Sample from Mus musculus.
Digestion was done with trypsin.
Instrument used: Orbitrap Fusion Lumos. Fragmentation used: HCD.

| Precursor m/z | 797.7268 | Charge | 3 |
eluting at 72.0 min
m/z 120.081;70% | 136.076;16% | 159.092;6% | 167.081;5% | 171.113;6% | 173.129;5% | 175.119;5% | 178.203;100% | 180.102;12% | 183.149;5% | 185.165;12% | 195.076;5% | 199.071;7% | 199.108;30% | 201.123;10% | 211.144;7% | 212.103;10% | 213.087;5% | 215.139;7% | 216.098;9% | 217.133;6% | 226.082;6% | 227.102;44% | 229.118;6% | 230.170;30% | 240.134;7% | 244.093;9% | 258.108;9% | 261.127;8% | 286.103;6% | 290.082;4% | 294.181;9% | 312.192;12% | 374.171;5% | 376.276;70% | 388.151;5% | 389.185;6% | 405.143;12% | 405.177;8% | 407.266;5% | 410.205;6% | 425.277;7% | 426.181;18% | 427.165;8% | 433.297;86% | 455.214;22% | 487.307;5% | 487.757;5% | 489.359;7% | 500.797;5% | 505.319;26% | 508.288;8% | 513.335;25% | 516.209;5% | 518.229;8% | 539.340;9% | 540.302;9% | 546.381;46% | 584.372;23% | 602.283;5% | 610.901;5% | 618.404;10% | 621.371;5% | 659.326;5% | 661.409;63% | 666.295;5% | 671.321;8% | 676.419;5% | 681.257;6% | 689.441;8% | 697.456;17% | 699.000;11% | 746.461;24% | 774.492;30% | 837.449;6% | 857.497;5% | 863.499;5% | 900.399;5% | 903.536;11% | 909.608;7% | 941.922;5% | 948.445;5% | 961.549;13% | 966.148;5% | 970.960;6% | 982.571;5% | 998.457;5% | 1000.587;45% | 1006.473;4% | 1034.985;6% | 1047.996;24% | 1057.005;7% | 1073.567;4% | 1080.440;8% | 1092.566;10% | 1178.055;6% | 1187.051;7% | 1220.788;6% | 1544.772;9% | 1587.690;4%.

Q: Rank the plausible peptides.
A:
1) IM[+15.9949]QEFESDTFFPEIDLGK[+229.1629], 0.99

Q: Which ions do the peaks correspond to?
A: immonium F = 120.081 | whole tag = 230.170 | b2 = 261.127 | int FPE = 374.171 | y1 = 376.276 | b3 = 389.185 | int M[+15.9949]QE = 405.143 | int QEF = 405.177 | y2 = 433.297 | int PEID = 455.214 | y7++ = 500.797 | b4 = 518.229 | y3 = 546.381 | y4 = 661.409 | y5 = 774.492 | y6 = 903.536 | y7-H2O = 982.571 | y7 = 1000.587

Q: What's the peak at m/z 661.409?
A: For m/z 661.409, the assignment is y4: the last 4 residues (DLGK), charge 1+.

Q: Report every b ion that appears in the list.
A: b2, b3 and b4.

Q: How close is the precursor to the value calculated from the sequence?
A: The m/z should be 797.7258 in theory, so the error is +1.3 ppm.